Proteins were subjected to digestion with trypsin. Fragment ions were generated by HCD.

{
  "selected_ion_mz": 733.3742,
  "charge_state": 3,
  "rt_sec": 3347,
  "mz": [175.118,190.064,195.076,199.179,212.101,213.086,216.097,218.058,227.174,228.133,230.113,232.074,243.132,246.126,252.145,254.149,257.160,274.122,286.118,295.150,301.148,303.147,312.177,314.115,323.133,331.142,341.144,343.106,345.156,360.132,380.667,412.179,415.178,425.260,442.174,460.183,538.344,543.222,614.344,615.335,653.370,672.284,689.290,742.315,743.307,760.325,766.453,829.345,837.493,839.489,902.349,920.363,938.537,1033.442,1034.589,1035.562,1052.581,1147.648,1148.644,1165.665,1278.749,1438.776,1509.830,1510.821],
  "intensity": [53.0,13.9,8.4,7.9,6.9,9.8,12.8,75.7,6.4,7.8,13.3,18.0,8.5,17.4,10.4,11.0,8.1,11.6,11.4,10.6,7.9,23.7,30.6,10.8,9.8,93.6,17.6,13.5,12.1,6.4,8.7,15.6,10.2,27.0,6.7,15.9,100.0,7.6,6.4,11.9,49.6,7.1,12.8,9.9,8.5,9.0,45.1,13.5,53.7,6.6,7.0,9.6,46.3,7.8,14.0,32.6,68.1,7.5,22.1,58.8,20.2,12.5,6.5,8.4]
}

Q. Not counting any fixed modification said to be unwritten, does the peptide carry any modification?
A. Yes. The peptide carries the following: carbamidomethylation on C1 and carbamidomethylation on C8.

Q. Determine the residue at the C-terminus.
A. R = arginine.

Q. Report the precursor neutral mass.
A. Take the m/z, subtract 1.00728, multiply what remains by 3, and you get 2197.101 Da.

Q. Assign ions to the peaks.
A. 175.118 [y1 +R], 312.177 [y2 +H], 425.260 [y3 +L], 538.344 [y4 +L], 653.370 [y5 +D], 766.453 [y6 +L], 837.493 [y7 +A], 938.537 [y8 +T], 1052.581 [y9 +N], 1165.665 [y10 +L], 1278.749 [y11 +I], 1438.776 [y12 +C[+57.0215]], 218.058 [b2 +C[+57.0215]G], 331.142 [b3 +I], 460.183 [b4 +E], 689.290 [b6 +TQ], 760.325 [b7 +A], 920.363 [b8 +C[+57.0215]], 1033.442 [b9 +I], 295.150 [y2-NH3], 1035.562 [y9-NH3], 1147.648 [y10-H2O], 1148.644 [y10-NH3], 442.174 [b4-H2O], 543.222 [b5-H2O], 742.315 [b7-H2O], 743.307 [b7-NH3], 902.349 [b8-H2O], 190.064 [a2], 303.147 [a3], 199.179 [int IL-CO], 212.101 [int TQ-H2O], 216.097 [int NT], 227.174 [int IL], 228.133 [int LN], 230.113 [int TQ], 232.074 [int AC[+57.0215]], 243.132 [int IE], 246.126 [int C[+57.0215]I-CO], 274.122 [int C[+57.0215]I], 301.148 [int TQA], 345.156 [int AC[+57.0215]I], 360.132 [int QAC[+57.0215]]

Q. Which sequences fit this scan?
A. {"C[+57.0215]GIETQAC[+57.0215]ILNTALDLLHR": 0.99}

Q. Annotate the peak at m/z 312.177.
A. The peak at m/z 312.177 is y2: the last 2 residues (HR), charge 1+.